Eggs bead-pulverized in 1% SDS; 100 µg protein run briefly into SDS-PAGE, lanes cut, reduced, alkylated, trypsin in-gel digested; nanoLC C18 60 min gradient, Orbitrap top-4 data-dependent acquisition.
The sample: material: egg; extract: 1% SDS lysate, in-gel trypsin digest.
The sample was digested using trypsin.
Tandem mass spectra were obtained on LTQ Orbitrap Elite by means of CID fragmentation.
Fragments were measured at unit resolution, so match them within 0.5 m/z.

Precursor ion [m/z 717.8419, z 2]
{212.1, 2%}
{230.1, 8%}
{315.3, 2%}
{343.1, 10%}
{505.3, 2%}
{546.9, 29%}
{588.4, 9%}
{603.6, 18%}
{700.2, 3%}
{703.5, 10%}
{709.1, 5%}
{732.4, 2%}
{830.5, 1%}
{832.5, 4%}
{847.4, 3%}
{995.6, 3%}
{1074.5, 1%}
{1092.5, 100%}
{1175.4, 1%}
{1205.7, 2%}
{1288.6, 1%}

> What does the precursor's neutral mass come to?
From (m/z − 1.00728) × 2 we get 1433.669 Da.

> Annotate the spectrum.
b2-H2O: 212.1
b2: 230.1
a3: 315.3
b3: 343.1
y10++: 546.9
y6: 588.4
y11++ or b5: 603.6
y7: 703.5
prec-H2O++: 709.1
b6: 732.4
b7-NH3: 830.5
y8: 832.5
b7: 847.4
y9: 995.6
y10-H2O: 1074.5
y10: 1092.5
b11: 1175.4
y11: 1205.7
b12: 1288.6

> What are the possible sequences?
- DNLPYEDPSGSIK (0.99)

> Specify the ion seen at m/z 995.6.
You are looking at y9 at m/z 995.6, which corresponds to the last 9 residues (YEDPSGSIK), charge 1+.

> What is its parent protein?
Phosvitin (A0A8K9UXD9), residues 1479 to 1491; number of other genes with the same peptide: 17.

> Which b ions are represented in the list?
b2, b3, b6, b7, b11 and b12.